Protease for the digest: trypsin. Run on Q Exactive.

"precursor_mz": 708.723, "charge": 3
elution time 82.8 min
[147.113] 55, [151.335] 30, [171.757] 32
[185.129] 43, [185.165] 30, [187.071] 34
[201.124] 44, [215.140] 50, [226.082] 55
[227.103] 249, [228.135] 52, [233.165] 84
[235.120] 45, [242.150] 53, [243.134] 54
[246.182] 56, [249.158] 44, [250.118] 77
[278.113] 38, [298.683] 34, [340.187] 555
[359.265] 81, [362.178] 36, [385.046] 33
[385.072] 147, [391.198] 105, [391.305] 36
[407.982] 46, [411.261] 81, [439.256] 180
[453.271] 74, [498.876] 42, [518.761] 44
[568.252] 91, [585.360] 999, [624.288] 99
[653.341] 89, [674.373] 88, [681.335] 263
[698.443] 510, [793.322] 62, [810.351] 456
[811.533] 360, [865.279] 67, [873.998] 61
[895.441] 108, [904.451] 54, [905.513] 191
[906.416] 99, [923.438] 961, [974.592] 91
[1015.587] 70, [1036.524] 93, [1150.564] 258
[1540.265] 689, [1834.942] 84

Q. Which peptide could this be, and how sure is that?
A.
* NQPHFDALINYIIPELVK - 0.99

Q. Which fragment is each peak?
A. y(1) 147.113; int. AL 185.129; int. DA 187.071; int. EL-CO 215.140; b(2)-NH3 226.082; int. PE 227.103; int. IN 228.135; int. PH 235.120; int. EL 243.134; y(2) 246.182; int. NY-CO 250.118; int. NY 278.113; int. IPE 340.187; y(3) 359.265; int. INY 391.198; int. PELV 439.256; int. IIPE 453.271; b(9)²⁺ 518.761; int. PHFDA 568.252; y(5) 585.360; b(5) 624.288; int. PHFDAL 681.335; y(6) 698.443; b(7)-NH3 793.322; b(7) 810.351; y(7) 811.533; a(8) 895.441; b(8)-NH3 906.416; b(8) 923.438; y(8) 974.592; b(9) 1036.524; b(10) 1150.564

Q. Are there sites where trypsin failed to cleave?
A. It has none.